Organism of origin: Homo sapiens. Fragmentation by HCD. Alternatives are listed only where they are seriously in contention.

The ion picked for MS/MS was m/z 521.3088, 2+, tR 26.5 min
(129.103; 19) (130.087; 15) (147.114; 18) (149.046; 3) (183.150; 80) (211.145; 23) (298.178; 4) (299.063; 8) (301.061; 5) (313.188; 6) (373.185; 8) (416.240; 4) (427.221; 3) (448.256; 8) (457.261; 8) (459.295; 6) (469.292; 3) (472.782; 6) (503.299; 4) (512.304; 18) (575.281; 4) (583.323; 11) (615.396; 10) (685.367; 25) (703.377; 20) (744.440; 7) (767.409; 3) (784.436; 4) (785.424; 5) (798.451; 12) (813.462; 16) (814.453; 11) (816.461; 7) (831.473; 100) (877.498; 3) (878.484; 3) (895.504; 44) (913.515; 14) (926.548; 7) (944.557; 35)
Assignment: PLSERPSKK
Certainty: almost certain
Chemical formula: C45H80N14O14; Precursor error: +5.0 ppm; Matched intensity: 80%; Protein: Interferon regulatory factor 2 (IRF2, P14316); Residues: 113-121; Organism: Homo sapiens; Precursor neutral mass: 1040.603 Da; Order not fixed by the main ion series: P6-S7
Fragment assignments: 129.10 -> y(1)-H2O, 130.09 -> y(1)-NH3, 147.11 -> y(1), 183.15 -> a(2), 211.15 -> b(2), 298.18 -> b(3), 313.19 -> internal-PSK, 373.19 -> internal-SER, 416.24 -> y(7)²⁺, 427.22 -> b(4), 448.26 -> b(8)²⁺, 459.30 -> y(4), 469.29 -> internal-RPSK, 472.78 -> y(8)²⁺, 512.30 -> precursor-H2O²⁺, 583.32 -> b(5), 615.40 -> y(5), 744.44 -> y(6), 767.41 -> b(7), 813.46 -> y(7)-H2O, 814.45 -> y(7)-NH3, 831.47 -> y(7), 877.50 -> b(8)-H2O, 878.48 -> b(8)-NH3, 895.50 -> b(8), 926.55 -> y(8)-H2O, 944.56 -> y(8)